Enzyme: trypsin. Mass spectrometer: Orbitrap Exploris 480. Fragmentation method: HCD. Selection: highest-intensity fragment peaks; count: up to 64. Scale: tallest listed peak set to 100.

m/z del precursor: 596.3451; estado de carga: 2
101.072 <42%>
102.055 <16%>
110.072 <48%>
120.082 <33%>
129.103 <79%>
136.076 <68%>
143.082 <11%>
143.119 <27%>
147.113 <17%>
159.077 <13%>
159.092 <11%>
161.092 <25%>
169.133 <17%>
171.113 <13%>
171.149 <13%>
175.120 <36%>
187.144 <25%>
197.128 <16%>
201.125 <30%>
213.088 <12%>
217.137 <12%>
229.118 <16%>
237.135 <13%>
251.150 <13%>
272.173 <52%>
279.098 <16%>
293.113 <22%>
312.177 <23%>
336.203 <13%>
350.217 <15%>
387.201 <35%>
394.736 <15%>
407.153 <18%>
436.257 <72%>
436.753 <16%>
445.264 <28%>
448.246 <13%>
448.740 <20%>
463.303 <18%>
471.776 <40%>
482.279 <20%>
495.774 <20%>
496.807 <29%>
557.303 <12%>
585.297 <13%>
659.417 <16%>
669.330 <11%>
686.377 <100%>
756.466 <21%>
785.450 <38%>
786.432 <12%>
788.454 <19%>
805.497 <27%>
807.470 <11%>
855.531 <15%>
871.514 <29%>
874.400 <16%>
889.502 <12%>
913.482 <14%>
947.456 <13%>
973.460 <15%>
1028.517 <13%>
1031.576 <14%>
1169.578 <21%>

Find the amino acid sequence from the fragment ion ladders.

For precursor m/z 596.3451 and charge 2+: neutral mass 1190.676 Da.

Starting from a proton (1.007), the b series reads from the N-terminus:
b2 251.150: +250.143 = a mass that would fit H + L/I
b3 350.217: +99.067 = V
b4 463.303: +113.086 = L/I
b6 659.417: +196.114 = a mass that would fit P + V
b7 788.454: +129.037 = E
b8 889.502: +101.048 = T
b10 1031.576: +142.074 = maybe A + A
Subtracting water and the last b ion from MH+: 142.10 = a stretch of undetermined residues

Result: <250.143>VL<196.114>ET<142.074><142.10>, incomplete where a mass is shown. Leu and Ile weigh the same, so both are written L.

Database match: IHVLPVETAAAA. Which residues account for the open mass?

IH accounts for the 250.143 gap (calc. 250.143).
PV accounts for the 196.114 gap (calc. 196.121).
AA accounts for the 142.074 gap (calc. 142.074).
AA accounts for the 142.10 gap (calc. 142.074).
Whole peptide: calculated 1190.666 Da, measured 1190.676.

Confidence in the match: 0.99
Peak annotations: 436.257: b8-H2O++; 110.072: immonium H; 471.776: b9-H2O++; 871.514: b8-H2O; 445.264: b8++; 161.092: y2; 788.454: b7; 463.303: b4; 102.055: immonium E; 659.417: b6; 350.217: b3; 394.736: b7++; 1031.576: b10; 251.150: b2; 889.502: b8; 143.082: y2-H2O